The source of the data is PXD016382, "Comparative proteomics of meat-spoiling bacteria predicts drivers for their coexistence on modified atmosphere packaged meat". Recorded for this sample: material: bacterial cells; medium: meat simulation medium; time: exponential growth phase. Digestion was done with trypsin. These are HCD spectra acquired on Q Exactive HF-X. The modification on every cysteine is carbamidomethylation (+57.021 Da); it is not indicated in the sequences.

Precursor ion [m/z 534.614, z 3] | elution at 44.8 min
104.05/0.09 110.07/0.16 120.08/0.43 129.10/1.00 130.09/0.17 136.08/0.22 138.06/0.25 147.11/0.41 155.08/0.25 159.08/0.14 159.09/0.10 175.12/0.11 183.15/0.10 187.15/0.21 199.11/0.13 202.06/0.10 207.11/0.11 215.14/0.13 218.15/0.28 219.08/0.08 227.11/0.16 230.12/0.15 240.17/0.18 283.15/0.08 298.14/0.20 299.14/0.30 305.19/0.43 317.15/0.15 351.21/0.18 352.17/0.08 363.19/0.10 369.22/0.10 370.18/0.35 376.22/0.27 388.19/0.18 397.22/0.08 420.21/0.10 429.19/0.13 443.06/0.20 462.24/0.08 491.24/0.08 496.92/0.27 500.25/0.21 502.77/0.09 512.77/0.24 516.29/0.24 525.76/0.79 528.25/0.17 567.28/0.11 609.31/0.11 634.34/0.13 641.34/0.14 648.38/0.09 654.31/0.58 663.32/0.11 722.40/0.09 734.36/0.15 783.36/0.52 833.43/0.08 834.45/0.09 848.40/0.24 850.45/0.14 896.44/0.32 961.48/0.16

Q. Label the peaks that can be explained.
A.
mz,ion
104.05,imm. M
110.07,imm. H
129.10,y1-H2O
130.09,y1-NH3
136.08,imm. Y
147.11,y1
183.15,a2
363.19,y3
496.92,y13+++
500.25,y4
641.34,b6
663.32,y5
734.36,y6
848.40,y7
850.45,b8-H2O
961.48,y8

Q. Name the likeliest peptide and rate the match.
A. LPEAMVLNAYHSEK
Conf.: 99%
Could also be: none in contention